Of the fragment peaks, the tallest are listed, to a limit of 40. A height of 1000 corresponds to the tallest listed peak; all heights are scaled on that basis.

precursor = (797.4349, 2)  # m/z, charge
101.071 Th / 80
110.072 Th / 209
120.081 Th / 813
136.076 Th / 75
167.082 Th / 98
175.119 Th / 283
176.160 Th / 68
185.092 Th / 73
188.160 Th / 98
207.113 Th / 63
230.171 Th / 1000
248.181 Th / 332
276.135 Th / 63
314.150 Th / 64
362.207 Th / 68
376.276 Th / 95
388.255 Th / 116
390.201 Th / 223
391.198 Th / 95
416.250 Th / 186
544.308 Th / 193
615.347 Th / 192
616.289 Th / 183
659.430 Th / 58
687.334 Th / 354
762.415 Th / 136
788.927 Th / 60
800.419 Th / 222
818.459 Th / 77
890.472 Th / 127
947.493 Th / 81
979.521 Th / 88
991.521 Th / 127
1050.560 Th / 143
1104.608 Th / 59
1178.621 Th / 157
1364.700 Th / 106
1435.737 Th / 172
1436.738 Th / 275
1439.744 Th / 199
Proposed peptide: (tmt)-WQAFQTLVSER (0.99)
Modifications: a TMT 6/10/11-plex tag on the N-terminus; Molecular formula: C70[13C]4H113N18[15N]O20; Error: +2.4 ppm; Share of listed intensity explained: 54%; Source protein: Spectrin beta chain, erythrocytic (SPTB, P11277); Position in protein: 936-946; Neutral mass: 1592.855 Da
Explained peaks: imm. Q 101.071, imm. F 120.081, y1 175.119, intact tag 230.171, a1 388.255, y3 391.198, b1 416.250, b2 544.308, b3 615.347, b4 762.415, precursor-NH3++ 788.927, b5 890.472, y8 979.521, b6 991.521, y9 1050.560, b7 1104.608, y10 1178.621

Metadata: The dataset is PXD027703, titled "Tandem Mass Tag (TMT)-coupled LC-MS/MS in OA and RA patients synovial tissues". Origin (species): Homo sapiens. The proteins underwent trypsin digestion. Instrument: Q Exactive, HCD.